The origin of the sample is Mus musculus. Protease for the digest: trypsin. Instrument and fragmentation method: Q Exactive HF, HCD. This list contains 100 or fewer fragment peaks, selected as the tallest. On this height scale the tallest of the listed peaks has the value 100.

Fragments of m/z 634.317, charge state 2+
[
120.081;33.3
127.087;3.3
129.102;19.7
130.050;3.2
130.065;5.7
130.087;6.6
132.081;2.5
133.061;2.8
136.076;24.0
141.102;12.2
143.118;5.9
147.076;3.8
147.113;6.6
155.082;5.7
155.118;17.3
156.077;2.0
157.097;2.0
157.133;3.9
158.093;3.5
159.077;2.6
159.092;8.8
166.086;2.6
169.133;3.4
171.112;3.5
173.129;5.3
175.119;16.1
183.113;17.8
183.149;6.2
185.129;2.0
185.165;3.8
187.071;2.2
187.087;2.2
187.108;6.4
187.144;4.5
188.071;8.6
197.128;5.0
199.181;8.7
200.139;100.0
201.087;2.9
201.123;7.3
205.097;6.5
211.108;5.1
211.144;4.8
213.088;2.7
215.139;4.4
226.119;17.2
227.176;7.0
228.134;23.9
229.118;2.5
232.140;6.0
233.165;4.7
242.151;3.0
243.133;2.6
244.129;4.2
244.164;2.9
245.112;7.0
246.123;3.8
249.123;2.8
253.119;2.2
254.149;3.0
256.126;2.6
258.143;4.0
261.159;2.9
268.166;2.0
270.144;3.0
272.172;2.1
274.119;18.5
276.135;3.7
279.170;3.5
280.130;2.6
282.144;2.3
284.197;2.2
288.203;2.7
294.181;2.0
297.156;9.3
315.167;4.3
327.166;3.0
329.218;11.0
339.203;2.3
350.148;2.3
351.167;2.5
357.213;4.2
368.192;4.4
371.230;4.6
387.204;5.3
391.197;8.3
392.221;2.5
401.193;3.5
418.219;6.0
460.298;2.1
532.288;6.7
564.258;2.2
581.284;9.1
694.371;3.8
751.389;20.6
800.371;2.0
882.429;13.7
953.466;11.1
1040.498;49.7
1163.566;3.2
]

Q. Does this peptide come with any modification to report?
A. None to report.

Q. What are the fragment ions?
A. 175.119 y1 | 232.140 y2 | 418.219 y3 | 581.284 y4 | 694.371 y5 | 751.389 y6 | 882.429 y7 | 953.466 y8 | 1040.498 y9 | 228.134 b2 | 315.167 b3 | 158.093 y1-17 | 401.193 y3-17 | 564.258 y4-17 | 211.108 b2-17 | 297.156 b3-18 | 368.192 b4-18 | 200.139 a2 | 143.118 internal-GL-28 | 159.077 internal-SA | 171.112 internal-GL | 173.129 internal-IS-28 | 183.113 internal-IS-18 | 201.123 internal-IS | 350.148 internal-YW | 136.076 imm. Y | 159.092 imm. W

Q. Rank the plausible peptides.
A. NISAMGLYWGR (99%)

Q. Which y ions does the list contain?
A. y1, y2, y3, y4, y5, y6, y7, y8 and y9.